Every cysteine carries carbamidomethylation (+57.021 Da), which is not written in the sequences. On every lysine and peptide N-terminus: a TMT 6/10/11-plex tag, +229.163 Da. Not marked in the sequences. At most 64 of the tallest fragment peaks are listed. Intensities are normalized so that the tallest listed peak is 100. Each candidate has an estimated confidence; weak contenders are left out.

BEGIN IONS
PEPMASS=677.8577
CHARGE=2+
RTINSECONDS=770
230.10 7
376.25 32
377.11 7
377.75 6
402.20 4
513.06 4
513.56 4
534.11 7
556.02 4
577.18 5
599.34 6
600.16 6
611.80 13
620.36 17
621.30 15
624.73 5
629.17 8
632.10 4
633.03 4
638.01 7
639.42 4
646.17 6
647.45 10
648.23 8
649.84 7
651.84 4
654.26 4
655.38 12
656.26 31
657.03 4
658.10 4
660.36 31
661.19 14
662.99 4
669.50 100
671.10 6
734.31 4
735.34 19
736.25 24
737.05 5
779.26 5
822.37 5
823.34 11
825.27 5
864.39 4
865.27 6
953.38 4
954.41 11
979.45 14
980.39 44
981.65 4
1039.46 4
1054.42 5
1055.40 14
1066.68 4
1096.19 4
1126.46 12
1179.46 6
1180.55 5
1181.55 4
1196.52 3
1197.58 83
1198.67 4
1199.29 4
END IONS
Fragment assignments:
y1: 376.25
y1 M+1: 377.11
b2: 402.20
y3 or b4: 620.36
y4 or b5: 735.34
y5: 822.37
b6: 864.39
y6: 953.38
b7: 979.45
y7: 1054.42
Ranked matches:
- ATMSDEDK [99%]
Modified residues: only the fixed ones
Molecular formula: C50[13C]8H97N11[15N]2O21S
Theoretical neutral mass: 1353.6852 Da
Mass error: +11.6 ppm
Intensity explained: 15%
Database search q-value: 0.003
Protein match: Mannonate dehydratase (uxuA, Q8XEG9)
Position in protein: 163-170
Organism: Escherichia coli
Neutral mass: 1353.701 Da
Specificity: one end was not made by the enzyme
Order taken from the database: S4-E6

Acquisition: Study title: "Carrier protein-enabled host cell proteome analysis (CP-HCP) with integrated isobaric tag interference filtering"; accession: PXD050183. organism=Escherichia coli. Recorded for this sample: strain: DH5-alpha; material: cell lysate digest; medium: LB broth. Digestion was done with trypsin. Fragment spectra were generated by CID and measured on Orbitrap Fusion. MS2 resolution: low (0.5 m/z tolerance).